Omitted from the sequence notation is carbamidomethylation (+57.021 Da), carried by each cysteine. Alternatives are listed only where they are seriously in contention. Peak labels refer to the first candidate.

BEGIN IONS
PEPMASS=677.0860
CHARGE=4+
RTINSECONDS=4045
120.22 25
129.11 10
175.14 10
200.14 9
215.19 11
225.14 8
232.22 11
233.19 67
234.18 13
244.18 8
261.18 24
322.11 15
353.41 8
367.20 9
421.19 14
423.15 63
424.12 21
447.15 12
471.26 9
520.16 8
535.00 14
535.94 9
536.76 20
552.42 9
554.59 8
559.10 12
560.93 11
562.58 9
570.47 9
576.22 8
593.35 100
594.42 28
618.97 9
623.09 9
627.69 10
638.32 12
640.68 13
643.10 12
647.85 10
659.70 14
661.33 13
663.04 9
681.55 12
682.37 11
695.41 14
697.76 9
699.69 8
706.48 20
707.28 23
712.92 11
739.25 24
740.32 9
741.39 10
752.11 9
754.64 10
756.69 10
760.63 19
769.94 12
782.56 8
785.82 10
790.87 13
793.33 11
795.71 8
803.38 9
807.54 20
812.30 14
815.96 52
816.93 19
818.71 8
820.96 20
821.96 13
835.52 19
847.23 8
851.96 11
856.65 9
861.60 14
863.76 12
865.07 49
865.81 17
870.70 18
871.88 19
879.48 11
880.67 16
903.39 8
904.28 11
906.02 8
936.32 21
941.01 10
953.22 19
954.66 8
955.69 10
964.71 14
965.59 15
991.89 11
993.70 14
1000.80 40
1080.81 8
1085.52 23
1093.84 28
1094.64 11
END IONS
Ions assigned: y1 at 175.14 | y3 at 423.15 | y5 at 593.35 | y6 at 706.48 | y7 at 835.52 | y13^2 at 782.56 | y15^2 at 903.39 | y16^2 at 953.22 | y21^3 at 815.96 | y22^3 at 865.07 | b2 at 261.18 | b3 at 421.19 | b17^2 at 1000.80 | b19^2 at 1085.52 | a2 at 233.19 | imm. F at 120.22 | y3 isotope at 424.12 | y5 isotope at 594.42
Putative IDs:
1. LFCVSGHVNKPCNVEEELGITFR	0.99
Elemental formula: C118H185N33O36S2
Mass error: +1.8 ppm
Backbone bonds with an ion: 12 of 22

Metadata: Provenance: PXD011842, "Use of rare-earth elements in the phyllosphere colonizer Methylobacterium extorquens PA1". Derived from Methylorubrum extorquens PA1. Sample conditions: strain: PA1; material: bacterial cells. Peptides were produced with trypsin as the protease. The spectra come from Orbitrap Fusion, and fragmentation was by HCD. Fragments were measured at unit resolution, so match them within 0.5 m/z.